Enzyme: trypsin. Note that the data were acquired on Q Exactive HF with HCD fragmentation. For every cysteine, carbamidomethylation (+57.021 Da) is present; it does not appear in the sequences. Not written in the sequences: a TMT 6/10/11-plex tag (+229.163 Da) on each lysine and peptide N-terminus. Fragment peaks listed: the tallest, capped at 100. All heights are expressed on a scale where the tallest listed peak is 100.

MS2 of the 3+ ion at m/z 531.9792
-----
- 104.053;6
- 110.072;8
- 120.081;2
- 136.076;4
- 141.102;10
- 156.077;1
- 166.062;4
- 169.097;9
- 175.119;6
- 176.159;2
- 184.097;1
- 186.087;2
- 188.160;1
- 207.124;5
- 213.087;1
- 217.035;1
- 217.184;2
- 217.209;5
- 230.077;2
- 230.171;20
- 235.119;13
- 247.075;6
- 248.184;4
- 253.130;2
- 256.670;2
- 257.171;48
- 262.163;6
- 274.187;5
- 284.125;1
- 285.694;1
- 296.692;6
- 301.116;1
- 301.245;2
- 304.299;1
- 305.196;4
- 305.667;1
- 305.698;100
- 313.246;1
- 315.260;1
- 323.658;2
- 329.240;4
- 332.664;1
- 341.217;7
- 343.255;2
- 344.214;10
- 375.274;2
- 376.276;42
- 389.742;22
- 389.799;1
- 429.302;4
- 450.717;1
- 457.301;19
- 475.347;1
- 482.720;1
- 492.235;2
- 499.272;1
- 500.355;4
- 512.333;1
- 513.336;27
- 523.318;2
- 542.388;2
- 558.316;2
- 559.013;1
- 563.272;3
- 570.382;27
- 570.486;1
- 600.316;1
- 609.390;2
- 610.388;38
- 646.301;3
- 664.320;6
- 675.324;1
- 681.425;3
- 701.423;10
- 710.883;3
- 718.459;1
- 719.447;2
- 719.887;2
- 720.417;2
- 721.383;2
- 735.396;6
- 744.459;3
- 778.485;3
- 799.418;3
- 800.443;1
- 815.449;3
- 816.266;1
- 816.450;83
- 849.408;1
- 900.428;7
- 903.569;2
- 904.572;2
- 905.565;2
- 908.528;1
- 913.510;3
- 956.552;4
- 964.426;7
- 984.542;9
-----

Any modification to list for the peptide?
No reportable modification.

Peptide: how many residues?
Number of residues: 10.

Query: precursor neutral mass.
1592.916 Da; that is (m/z − 1.00728) times 3.

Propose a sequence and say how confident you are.
NLLMDPAPHK
How sure: high, 99%

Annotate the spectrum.
104.053 -> imm M, 110.072 -> imm H, 141.102 -> int. PA-CO, 169.097 -> int. PA, 207.124 -> int. PH-CO, 213.087 -> int. DP, 230.171 -> whole tag, 235.119 -> int. PH, 247.075 -> int. MD, 257.171 -> y2(2+), 284.125 -> int. DPA, 305.698 -> y3(2+), 341.217 -> y4(2+), 344.214 -> b1, 376.276 -> y1, 389.742 -> y5(2+), 429.302 -> a2, 457.301 -> b2, 513.336 -> y2, 542.388 -> a3, 570.382 -> b3, 610.388 -> y3, 681.425 -> y4, 701.423 -> b4, 778.485 -> y5, 799.418 -> b5-NH3, 816.450 -> b5, 913.510 -> b6, 956.552 -> a7, 984.542 -> b7

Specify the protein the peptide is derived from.
Microtubule-associated protein 1S (Map1s, P0C5W1), residues 107 to 116.

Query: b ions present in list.
b1, b2, b3, b4, b5, b6 and b7.

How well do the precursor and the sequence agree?
Calc. m/z 531.9778, error +2.7 ppm.